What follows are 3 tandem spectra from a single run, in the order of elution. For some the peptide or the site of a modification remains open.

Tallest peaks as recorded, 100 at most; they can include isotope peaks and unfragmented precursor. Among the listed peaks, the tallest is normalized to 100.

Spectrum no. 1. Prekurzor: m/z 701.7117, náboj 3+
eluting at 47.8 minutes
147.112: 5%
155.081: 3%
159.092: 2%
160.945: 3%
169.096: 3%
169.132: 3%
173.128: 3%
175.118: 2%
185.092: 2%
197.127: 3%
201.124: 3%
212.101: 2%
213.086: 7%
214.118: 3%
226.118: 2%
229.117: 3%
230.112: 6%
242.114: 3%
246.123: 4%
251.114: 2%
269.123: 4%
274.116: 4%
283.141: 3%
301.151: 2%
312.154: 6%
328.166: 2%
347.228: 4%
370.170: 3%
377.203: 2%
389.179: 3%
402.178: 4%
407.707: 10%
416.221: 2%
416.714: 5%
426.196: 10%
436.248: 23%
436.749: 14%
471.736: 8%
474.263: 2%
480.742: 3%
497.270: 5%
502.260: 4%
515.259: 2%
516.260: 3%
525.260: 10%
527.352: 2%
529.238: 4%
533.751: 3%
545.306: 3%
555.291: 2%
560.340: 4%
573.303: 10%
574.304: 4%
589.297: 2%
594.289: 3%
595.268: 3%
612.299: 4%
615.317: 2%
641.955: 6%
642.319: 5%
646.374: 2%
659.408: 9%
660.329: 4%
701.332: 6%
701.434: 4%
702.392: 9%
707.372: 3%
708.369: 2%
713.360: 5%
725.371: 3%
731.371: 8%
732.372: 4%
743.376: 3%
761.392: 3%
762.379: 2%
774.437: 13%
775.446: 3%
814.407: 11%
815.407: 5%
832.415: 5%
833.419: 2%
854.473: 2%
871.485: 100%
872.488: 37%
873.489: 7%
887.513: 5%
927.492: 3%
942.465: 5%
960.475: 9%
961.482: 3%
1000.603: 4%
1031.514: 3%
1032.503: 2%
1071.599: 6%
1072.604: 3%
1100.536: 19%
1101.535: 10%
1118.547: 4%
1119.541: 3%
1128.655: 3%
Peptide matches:
* APSFGISATQASIPDVNVSLK with an M+1 precursor: 98%
Monoisotopic mass: 2101.1055 Da
Marked peaks: 147.112 -> y1 | 169.096 -> b2 | 173.128 -> int(IS-CO) | 185.092 -> int(PS) | 201.124 -> int(IS) | 212.101 -> int(TQ-H2O) | 213.086 -> int(PD) | 214.118 -> int(VN) | 230.112 -> int(TQ) | 283.141 -> int(ATQ-H2O) | 301.151 -> int(ATQ) | 312.154 -> int(PDV) | 347.228 -> y3 | 389.179 -> int(PSFG) | 426.196 -> int(PDVN) | 436.248 -> y8++ | 436.749 -> y8++ 13C | 545.306 -> a6 | 555.291 -> b6-H2O | 560.340 -> y5 | 573.303 -> b6 | 574.304 -> b6 13C | 589.297 -> int(PSFGIS) | 612.299 -> int(PDVNVS) | 642.319 -> b7-H2O | 659.408 -> y6 | 660.329 -> b7 | 713.360 -> b8-H2O | 731.371 -> b8 | 732.372 -> b8 13C | 774.437 -> y7 | 775.446 -> y7 13C | 814.407 -> b9-H2O | 815.407 -> b9-H2O 13C | 832.415 -> b9 | 833.419 -> b9 13C | 871.485 -> y8 | 872.488 -> y8 13C | 873.489 -> y8 13C2 | 942.465 -> b10-H2O | 960.475 -> b10 | 961.482 -> b10 13C | 1031.514 -> b11 | 1071.599 -> y10 | 1072.604 -> y10 13C | 1100.536 -> b12-H2O | 1101.535 -> b12-H2O 13C | 1118.547 -> b12 | 1119.541 -> b12 13C

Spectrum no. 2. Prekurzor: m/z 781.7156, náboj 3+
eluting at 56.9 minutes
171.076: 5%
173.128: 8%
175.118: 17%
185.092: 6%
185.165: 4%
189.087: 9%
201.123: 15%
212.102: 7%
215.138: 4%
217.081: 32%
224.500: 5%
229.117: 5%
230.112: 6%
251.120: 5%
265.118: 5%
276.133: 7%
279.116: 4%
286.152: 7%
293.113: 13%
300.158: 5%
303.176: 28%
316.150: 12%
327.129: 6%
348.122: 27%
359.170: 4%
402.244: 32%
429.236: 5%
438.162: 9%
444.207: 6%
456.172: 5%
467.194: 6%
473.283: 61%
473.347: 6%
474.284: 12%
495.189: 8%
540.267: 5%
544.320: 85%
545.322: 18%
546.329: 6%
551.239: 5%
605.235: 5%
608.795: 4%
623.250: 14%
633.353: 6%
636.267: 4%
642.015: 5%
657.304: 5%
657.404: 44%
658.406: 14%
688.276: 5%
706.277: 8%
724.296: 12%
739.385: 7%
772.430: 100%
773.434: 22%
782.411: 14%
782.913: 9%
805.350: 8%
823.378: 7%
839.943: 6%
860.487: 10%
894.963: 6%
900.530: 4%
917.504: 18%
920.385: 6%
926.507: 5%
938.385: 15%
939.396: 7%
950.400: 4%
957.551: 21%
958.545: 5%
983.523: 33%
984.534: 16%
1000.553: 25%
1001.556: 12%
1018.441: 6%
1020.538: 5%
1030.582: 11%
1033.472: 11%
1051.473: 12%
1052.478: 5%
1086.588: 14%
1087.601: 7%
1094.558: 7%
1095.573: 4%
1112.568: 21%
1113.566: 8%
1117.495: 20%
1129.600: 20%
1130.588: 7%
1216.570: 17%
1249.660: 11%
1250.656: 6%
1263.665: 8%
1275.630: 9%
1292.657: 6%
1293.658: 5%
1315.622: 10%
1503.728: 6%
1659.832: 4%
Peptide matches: no peptide assigned

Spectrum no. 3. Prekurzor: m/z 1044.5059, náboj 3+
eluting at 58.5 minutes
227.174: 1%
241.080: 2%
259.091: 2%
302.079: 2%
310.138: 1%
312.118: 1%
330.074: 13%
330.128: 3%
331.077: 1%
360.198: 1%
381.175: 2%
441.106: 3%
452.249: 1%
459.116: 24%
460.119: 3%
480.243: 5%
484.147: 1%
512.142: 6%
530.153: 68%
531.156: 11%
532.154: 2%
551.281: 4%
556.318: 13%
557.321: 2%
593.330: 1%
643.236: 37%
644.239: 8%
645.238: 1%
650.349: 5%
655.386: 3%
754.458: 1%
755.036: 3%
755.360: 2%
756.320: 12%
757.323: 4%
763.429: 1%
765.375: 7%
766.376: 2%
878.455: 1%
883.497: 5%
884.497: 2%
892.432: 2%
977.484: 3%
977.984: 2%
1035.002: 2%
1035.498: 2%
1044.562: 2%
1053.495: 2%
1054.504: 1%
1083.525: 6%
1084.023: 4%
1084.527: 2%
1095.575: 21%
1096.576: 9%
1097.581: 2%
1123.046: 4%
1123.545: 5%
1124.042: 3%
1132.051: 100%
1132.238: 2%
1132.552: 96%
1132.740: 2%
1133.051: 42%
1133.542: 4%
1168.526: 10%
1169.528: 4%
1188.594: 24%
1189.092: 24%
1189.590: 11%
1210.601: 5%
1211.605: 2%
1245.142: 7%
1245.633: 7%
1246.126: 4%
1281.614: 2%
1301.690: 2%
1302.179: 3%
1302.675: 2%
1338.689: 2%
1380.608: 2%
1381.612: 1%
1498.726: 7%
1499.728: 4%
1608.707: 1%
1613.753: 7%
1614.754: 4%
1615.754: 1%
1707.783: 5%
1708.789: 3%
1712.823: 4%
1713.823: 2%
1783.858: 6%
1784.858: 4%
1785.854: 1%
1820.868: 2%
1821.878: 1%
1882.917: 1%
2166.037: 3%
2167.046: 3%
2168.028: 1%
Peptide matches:
* C[Pyro-carbamidomethyl]GEEALIIPPDAVAVDC[Carbamidomethyl]KDPDEVVPVGQR: 70%
Marked peaks: 227.174 -> int(LI) | 241.080 -> int(EE-H2O) | 259.091 -> int(EE) | 302.079 -> a3 | 310.138 -> int(PPD) | 312.118 -> int(EEA-H2O) | 330.074 -> b3 | 330.128 -> int(EEA) | 331.077 -> b3 13C | 360.198 -> y3 | 381.175 -> int(PPDA) | 441.106 -> b4-H2O | 459.116 -> b4 | 460.119 -> b4 13C | 480.243 -> int(PPDAV) | 512.142 -> b5-H2O | 530.153 -> b5 | 531.156 -> b5 13C | 532.154 -> b5 13C2 | 551.281 -> int(PPDAVA) | 556.318 -> y5 | 557.321 -> y5 13C | 643.236 -> b6 | 644.239 -> b6 13C | 645.238 -> b6 13C2 | 655.386 -> y6 | 754.458 -> y7 | 756.320 -> b7 | 757.323 -> b7 13C | 883.497 -> y8 | 884.497 -> y8 13C | 892.432 -> y16++ | 977.484 -> y18++ | 977.984 -> y18++ 13C | 1035.002 -> y19++ | 1035.498 -> y19++ 13C | 1083.525 -> y20++ | 1084.023 -> y20++ 13C | 1084.527 -> y20++ 13C2 | 1095.575 -> y10 | 1096.576 -> y10 13C | 1097.581 -> y10 13C2 | 1123.046 -> y21-H2O++ | 1123.545 -> y21-H2O++ 13C | 1124.042 -> y21-H2O++ 13C2 | 1132.051 -> y21++ | 1132.552 -> y21++ 13C | 1133.051 -> y21++ 13C2 | 1188.594 -> y22++ | 1189.092 -> y22++ 13C | 1189.590 -> y22++ 13C2 | 1210.601 -> y11 | 1211.605 -> y11 13C | 1245.142 -> y23++ | 1245.633 -> y23++ 13C | 1246.126 -> y23++ 13C2 | 1338.689 -> y12 | 1498.726 -> y13 | 1499.728 -> y13 13C | 1613.753 -> y14 | 1614.754 -> y14 13C | 1615.754 -> y14 13C2 | 1712.823 -> y15 | 1713.823 -> y15 13C | 1783.858 -> y16 | 1784.858 -> y16 13C | 1785.854 -> y16 13C2 | 1882.917 -> y17 | 2166.037 -> y20 | 2167.046 -> y20 13C

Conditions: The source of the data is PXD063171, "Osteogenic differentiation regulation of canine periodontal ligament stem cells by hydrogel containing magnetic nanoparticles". Derived from Canis lupus lupus. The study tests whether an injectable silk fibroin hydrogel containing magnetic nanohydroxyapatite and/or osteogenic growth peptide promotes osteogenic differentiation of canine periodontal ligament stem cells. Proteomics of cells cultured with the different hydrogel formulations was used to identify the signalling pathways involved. Proteins were digested with trypsin. Data acquired on Q Exactive.